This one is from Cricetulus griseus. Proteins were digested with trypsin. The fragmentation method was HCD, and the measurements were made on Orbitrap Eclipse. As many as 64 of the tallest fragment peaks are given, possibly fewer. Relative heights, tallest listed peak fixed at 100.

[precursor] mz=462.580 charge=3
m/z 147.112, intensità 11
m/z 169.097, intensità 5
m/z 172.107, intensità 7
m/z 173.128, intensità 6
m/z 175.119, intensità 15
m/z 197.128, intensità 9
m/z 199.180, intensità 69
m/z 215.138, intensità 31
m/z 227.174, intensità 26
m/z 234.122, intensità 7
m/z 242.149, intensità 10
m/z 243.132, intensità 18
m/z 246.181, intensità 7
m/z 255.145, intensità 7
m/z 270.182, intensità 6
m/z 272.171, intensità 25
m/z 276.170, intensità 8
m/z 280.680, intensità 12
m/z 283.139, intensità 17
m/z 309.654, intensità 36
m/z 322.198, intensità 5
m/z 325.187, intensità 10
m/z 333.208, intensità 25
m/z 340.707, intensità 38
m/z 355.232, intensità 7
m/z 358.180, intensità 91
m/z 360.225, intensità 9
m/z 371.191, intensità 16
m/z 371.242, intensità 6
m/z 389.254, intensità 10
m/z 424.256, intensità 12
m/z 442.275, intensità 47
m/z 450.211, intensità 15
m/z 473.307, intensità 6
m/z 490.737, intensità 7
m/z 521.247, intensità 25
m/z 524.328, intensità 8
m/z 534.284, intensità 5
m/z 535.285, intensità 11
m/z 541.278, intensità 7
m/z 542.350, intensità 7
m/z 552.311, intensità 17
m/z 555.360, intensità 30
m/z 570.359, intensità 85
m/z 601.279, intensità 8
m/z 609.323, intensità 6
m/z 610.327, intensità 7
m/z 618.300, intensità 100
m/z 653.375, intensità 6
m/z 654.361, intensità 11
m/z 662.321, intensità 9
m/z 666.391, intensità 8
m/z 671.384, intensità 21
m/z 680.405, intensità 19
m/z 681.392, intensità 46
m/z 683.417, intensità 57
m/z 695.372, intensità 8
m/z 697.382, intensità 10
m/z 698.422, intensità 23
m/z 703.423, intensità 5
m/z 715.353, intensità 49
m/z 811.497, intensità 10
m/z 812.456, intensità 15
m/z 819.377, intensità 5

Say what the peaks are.
175.12 is y1 +R; 450.21 is y4 +SMG; 521.25 is y5 +A; 618.30 is y6 +P; 309.65 is y6(2+); 715.35 is y7 +P; 358.18 is y7(2+); 276.17 is b2 +FK; 389.25 is b3 +L; 272.17 is b5(2+) +PG; 671.38 is b6 +Q; 601.28 is y6-NH3; 490.74 is y10-NH3(2+); 371.24 is b3-H2O; 653.38 is b6-H2O; 654.36 is b6-NH3; 283.14 is internal PGQ

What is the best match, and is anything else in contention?
FKLPGQPPASMGR
Probability correct: 0.99
Another precursor seems to contribute: LEQLGIPR/2 at m/z 463.27, with 243.13 is b2; 371.19 is b3; 442.28 is y4; 555.36 is y5; 683.42 is y6; 812.46 is y7